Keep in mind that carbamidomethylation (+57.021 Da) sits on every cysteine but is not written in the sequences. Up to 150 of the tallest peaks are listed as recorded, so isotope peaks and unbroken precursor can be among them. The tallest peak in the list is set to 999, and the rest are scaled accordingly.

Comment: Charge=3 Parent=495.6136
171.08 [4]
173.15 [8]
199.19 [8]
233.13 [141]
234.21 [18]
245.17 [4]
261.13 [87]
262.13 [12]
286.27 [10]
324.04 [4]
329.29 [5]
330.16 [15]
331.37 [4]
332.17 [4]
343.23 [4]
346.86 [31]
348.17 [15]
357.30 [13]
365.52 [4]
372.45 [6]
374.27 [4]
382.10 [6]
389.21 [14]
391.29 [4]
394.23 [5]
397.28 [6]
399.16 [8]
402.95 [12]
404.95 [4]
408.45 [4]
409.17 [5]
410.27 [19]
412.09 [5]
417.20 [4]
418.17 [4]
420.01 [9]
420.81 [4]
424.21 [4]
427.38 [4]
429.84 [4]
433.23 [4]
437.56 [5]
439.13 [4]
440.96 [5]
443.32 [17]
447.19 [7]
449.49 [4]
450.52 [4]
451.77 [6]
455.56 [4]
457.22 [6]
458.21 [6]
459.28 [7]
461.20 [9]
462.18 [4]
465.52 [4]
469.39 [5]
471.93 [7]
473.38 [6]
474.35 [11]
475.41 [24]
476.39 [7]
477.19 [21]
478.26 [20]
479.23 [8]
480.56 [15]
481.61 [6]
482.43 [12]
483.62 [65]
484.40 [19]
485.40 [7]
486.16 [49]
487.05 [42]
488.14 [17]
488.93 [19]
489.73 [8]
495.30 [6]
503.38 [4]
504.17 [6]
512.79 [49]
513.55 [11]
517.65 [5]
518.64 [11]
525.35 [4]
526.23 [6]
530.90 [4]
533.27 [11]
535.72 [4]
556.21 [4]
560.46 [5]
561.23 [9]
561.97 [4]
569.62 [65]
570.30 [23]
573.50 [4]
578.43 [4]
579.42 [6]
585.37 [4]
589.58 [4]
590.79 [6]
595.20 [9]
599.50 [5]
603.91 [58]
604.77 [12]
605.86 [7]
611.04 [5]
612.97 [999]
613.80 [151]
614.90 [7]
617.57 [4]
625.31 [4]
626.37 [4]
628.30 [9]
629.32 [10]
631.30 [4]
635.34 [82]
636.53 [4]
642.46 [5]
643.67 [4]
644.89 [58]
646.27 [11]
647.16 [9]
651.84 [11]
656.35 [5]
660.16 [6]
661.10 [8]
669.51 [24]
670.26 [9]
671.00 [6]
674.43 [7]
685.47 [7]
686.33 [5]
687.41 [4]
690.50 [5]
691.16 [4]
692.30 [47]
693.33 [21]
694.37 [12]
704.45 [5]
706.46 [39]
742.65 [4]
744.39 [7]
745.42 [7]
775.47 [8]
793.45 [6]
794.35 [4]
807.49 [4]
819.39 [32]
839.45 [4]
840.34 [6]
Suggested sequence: FISLGQFPTPIHK (0.99)
Mods: none
Monoisotopic mass: 1483.8187 Da
Cleavages seen: 5 of 12
Protein match: D-cysteine desulfhydrase (KP509_01G039500, A0A8T2VFW4)
Protein's organism: Ceratopteris richardii
Neutral mass: 1483.819 Da
Order taken from the database: G5-F7, P8-K13
Annotated peaks: 233.13 is a2, 261.13 is b2, 346.86 is y6(2+), 475.41 is y8-H2O(2+), 477.19 is y4-NH3, 512.79 is y9(2+), 569.62 is y10(2+), 603.91 is y11-H2O(2+), 612.97 is y11(2+), 669.51 is y12(2+), 692.30 is y6, 693.33 is y6 iso1

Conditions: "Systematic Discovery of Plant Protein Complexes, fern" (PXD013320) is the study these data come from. Organism: Ceratopteris richardii. Sample details: run type: fraction series; material: frond extract; extract: native extract, size exclusion chromatography. Digestion of the proteins employed trypsin. Spectrometer: Orbitrap Fusion. MS2 resolution: low (0.5 m/z tolerance).